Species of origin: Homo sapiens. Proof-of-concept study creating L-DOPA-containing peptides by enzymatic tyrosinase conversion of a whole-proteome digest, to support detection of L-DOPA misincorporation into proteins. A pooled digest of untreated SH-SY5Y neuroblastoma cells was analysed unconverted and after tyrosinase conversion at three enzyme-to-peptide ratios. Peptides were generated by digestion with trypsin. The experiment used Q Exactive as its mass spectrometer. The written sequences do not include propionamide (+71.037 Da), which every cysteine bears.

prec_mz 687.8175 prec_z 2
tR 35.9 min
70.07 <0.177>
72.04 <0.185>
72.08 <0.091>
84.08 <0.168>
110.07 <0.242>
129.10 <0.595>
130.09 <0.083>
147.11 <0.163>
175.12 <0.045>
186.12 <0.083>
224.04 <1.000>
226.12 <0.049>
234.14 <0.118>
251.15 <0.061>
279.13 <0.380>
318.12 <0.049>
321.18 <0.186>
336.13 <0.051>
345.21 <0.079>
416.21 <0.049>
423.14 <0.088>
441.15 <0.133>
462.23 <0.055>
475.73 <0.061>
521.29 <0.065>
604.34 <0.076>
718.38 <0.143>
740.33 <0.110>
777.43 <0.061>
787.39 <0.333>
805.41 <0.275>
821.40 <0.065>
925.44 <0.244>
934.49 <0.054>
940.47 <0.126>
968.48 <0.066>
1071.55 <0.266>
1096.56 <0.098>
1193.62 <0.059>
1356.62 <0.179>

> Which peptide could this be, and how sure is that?
ECHLNADTVSSK
Probability: 99%
Could also be: nothing close

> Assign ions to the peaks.
147.11 [y_1]; 234.14 [y_2]; 321.18 [y_3]; 521.29 [y_5]; 821.40 [y_8]; 934.49 [y_9]; 1071.55 [y_10]; 441.15 [b_3]; 129.10 [y_1-18]; 130.09 [y_1-17]; 423.14 [b_3-18]; 72.08 [immonium V]; 84.08 [immonium K-17]; 110.07 [immonium H]

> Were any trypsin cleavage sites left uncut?
No missed sites.